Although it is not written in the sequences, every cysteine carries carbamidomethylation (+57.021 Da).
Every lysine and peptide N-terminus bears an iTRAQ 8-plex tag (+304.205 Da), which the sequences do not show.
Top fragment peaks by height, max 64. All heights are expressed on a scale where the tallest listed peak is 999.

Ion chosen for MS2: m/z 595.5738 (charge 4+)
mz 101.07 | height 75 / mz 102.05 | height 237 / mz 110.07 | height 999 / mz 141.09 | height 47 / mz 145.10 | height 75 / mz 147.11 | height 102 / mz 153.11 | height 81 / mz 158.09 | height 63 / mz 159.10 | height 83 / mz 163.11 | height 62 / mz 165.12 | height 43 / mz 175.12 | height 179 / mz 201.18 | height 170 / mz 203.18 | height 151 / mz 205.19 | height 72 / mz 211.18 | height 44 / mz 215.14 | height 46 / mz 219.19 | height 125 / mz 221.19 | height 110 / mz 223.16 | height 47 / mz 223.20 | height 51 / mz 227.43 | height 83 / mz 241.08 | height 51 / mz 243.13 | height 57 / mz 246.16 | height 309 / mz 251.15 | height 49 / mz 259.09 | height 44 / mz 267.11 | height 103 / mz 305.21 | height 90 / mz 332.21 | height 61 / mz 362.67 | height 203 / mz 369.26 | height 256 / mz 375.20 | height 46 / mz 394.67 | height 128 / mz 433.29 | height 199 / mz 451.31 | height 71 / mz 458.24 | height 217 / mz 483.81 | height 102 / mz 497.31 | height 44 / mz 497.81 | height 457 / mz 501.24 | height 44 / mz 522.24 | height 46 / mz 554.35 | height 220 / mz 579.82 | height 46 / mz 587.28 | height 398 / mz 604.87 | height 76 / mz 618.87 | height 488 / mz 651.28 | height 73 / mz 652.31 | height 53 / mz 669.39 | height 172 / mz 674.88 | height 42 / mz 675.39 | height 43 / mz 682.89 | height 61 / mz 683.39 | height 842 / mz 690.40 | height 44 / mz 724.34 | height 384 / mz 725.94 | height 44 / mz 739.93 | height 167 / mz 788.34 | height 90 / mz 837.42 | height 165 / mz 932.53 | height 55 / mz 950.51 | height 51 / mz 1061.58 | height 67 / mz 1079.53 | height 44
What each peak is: y1 = 175.12 | y2 = 246.16 | y3 = 375.20 | y4 = 522.24 | y5 = 651.28 | y6 = 788.34 | y6++ = 394.67 | b1++ = 369.26 | b2++ = 433.29 | b3++ = 497.81 | b4++ = 554.35 | b5++ = 618.87 | b6++ = 683.39 | b7++ = 739.93 | y1-NH3 = 158.09 | y4-CH4SO = 458.24 | y5-CH4SO = 587.28 | y6-CH4SO = 724.34 | y6-CH4SO++ = 362.67 | y7-CH4SO = 837.42 | y8-CH4SO = 950.51 | b6-NH3++ = 674.88 | internal EL-CO = 215.14 | internal LH-CO = 223.16 | internal EL = 243.13 | internal LH = 251.15 | internal EE = 259.09 | internal HE = 267.11 | imm(Q) = 101.07 | imm(E) = 102.05 | imm(H) = 110.07 | b6-NH3++ iso1 = 675.39
Rank 1: KQELEEILHEM[Oxidation]EAR [very high, 99%]
Modifications: oxidation on M11; Molecular formula: C88[13C]14H171N27[15N]2O33S; Calculated monoisotopic mass: 2378.2725 Da; Error: -2.7 ppm; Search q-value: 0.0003; Neutral mass: 2378.266 Da; Order not fixed by the main ion series: none

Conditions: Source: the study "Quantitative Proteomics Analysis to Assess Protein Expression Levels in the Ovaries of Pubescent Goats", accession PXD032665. Material from Capra hircus was analysed. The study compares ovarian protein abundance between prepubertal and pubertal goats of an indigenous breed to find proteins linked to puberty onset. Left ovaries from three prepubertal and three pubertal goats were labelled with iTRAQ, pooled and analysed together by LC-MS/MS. The sample: strain: Anhui white goat; material: ovary; itraq mix: prepubertal and pubertal ovaries. The protease here was trypsin. The peptides were measured on Q Exactive HF.